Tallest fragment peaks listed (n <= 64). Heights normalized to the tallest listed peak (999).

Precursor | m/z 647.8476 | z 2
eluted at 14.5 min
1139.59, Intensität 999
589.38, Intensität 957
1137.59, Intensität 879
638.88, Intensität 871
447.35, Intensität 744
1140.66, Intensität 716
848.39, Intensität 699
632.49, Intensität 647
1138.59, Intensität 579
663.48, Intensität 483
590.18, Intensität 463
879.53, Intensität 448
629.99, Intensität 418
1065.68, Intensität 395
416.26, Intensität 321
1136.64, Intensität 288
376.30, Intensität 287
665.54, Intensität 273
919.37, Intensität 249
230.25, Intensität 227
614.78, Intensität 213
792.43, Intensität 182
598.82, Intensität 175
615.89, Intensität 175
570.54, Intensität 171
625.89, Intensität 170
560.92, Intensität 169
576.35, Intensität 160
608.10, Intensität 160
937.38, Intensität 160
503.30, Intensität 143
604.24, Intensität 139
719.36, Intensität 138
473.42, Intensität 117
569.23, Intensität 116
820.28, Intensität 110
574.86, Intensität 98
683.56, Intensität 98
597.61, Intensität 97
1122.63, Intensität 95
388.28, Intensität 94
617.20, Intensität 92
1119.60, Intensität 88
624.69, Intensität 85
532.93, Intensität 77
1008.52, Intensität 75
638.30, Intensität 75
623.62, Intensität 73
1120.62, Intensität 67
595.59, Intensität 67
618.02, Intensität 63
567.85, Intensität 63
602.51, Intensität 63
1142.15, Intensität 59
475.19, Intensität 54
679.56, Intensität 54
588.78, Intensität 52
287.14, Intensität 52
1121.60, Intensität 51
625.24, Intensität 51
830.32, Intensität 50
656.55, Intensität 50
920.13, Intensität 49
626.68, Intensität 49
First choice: [TMT6plex]-GESESEAK[TMT6plex] 99%
PTMs: a TMT 6/10/11-plex tag on the N-terminus and a TMT 6/10/11-plex tag on K8
Chemical formula: C48[13C]8H93N11[15N]2O21
Intensity explained: 33%
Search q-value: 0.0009
Organism: Mus musculus
Observed mass: 1293.681 Da
Order taken from the database: none
Interpreted peaks:
  376.30 y1
  447.35 y2
  576.35 y3
  663.48 y4
  792.43 y5
  879.53 y6
  1008.52 y7
  287.14 b1
  416.26 b2
  503.30 b3
  719.36 b5
  848.39 b6
  919.37 b7
  830.32 b6-H2O
  388.28 a2
  475.19 a3
  638.88 prec-H2O++

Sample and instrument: The sample originates from Mus musculus. Sample details: strain: embryonic stem cells; material: cells; extract: CAPTURE2.0 biotin pull-down (biotinylated dCas9 with MIR-targeting sgRNAs). Digestion was done with trypsin. The instrument was Orbitrap Eclipse, and the fragmentation method was CID. MS2 resolution: low (0.5 m/z tolerance).